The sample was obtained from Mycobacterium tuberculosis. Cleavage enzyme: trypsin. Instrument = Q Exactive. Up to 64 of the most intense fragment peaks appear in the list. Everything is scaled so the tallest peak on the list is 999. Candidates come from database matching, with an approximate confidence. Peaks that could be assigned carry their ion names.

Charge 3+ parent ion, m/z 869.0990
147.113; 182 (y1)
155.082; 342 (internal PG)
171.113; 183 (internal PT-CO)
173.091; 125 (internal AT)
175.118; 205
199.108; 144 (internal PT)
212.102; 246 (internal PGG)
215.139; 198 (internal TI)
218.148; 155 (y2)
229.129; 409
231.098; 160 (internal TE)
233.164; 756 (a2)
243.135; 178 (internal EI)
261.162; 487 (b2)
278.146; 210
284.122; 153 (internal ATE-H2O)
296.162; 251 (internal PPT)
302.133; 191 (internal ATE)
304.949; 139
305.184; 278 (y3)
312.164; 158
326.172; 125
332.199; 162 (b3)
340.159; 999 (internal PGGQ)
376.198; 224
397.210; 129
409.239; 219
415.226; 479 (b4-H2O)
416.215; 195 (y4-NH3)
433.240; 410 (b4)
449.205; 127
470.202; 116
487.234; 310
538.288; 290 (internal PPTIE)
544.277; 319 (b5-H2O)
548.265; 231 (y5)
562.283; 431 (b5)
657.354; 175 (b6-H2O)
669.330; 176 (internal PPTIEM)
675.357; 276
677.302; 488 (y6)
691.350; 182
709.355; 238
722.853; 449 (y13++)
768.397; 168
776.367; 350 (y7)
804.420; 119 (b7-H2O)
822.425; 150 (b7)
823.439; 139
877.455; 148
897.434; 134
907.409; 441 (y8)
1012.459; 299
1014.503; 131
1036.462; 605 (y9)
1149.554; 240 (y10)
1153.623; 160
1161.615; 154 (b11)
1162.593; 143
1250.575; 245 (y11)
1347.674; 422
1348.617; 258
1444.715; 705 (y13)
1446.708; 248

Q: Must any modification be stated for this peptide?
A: No, none.

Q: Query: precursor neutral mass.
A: The expression (m/z − 1.00728) × 3 evaluates to 2604.275 Da.

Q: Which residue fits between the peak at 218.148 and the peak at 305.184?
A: The two peaks differ by 87.036; this matches serine (S), residue mass 87.032.

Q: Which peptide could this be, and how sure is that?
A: FIATEIFPGGQPPTIEMVEDQSAK
ID confidence: very high, 99%